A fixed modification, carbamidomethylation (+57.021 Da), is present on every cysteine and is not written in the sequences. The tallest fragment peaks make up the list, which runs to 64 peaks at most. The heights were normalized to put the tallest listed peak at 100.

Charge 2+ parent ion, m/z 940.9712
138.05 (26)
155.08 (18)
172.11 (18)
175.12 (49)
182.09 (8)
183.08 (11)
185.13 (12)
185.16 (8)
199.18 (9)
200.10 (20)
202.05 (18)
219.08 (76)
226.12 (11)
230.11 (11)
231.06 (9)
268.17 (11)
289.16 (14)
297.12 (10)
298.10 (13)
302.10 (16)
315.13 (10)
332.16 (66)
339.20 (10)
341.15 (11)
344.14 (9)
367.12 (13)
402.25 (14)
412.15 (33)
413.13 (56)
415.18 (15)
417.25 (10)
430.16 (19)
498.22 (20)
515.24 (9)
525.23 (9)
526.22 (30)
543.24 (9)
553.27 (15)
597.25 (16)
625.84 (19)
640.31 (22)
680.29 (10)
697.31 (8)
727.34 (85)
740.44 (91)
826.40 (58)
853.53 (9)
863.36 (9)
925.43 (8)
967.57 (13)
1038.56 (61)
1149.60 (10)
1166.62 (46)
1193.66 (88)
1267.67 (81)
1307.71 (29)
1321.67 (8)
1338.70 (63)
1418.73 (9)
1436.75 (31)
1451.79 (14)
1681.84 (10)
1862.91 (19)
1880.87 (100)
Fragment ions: 175.12 y1; 553.27 y5; 640.31 y6; 727.34 y7; 826.40 y8; 1038.56 y10; 1166.62 y11; 1267.67 y12; 1338.70 y13; 1451.79 y14; 1681.84 y16; 200.10 b2; 315.13 b3; 430.16 b4; 543.24 b5; 1149.60 y11-NH3; 1321.67 y13-NH3; 182.09 b2-H2O; 183.08 b2-NH3; 297.12 b3-H2O; 298.10 b3-NH3; 412.15 b4-H2O; 413.13 b4-NH3; 525.23 b5-H2O; 526.22 b5-NH3; 597.25 b6-NH3; 697.31 b7-H2O; 925.43 b9-NH3; 172.11 a2; 515.24 a5; 185.13 int(LA); 230.11 int(TQ); 231.06 int(DD); 302.10 int(ADD); 344.14 int(DDL); 415.18 int(ADDL)
Likeliest peptide: QADDLATQVLVSSGYASR
Match probability: 99%
Monoisotopic mass: 1879.9276 Da
Share of listed intensity explained: 54%
Protein: GMP synthase (glutamine-hydrolyzing) (LOC118271647, A0A9R0D7N3)
Residues: 605-622
Taxon: Spodoptera frugiperda
Measured neutral mass: 1879.928 Da

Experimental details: Organisms in this study: Spodoptera frugiperda and Trichoplusia ni. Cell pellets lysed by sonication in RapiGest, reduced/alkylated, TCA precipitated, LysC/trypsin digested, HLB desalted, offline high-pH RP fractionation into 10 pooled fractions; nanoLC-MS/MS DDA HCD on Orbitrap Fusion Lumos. Recorded for this sample: strain: Sf21; material: cells; extract: tryptic peptides, high pH reversed-phase prefractionated; method: MaxQuant Andromeda peak list, HCD FTMS. Proteins were cut into peptides with trypsin. The peak lists were processed by MaxQuant, which moves fragments of known charge to their 1+ m/z.